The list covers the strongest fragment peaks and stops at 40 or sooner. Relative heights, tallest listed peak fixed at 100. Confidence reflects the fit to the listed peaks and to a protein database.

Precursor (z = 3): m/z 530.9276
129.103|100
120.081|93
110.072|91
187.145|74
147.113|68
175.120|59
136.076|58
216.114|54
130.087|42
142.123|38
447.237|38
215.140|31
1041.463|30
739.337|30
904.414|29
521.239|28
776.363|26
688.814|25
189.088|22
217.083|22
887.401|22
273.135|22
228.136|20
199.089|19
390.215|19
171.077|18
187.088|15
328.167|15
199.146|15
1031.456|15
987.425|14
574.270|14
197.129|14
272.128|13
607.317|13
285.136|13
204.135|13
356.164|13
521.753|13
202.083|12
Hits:
1. ITSTFHQD[Carbamidomethyl]VDGWK - very low, 20%
2. ITSTFHQDVD[Carbamidomethyl]GWK - very low, 15%
3. none of these - medium, 65%
The doubt is over which residue is modified.
Measured neutral mass: 1589.761 Da
Fragment assignments under the best match: 110.072 is Imm-H; 120.081 is Imm-F; 129.103 is y1-H2O; 130.087 is y1-NH3; 147.113 is y1; 171.077 is internal TS-H2O; 187.145 is a2; 189.088 is internal TS; 197.129 is b2-H2O; 215.140 is b2; 285.136 is internal FH; 390.215 is y3; 521.239 is y8 2+; 688.814 is y11 2+; 739.337 is y12 2+; 776.363 is y6; 887.401 is y7-NH3; 904.414 is y7; 1041.463 is y8

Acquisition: The sample material stems from Homo sapiens. Protease: trypsin. Instrument for these spectra: Q Exactive HF.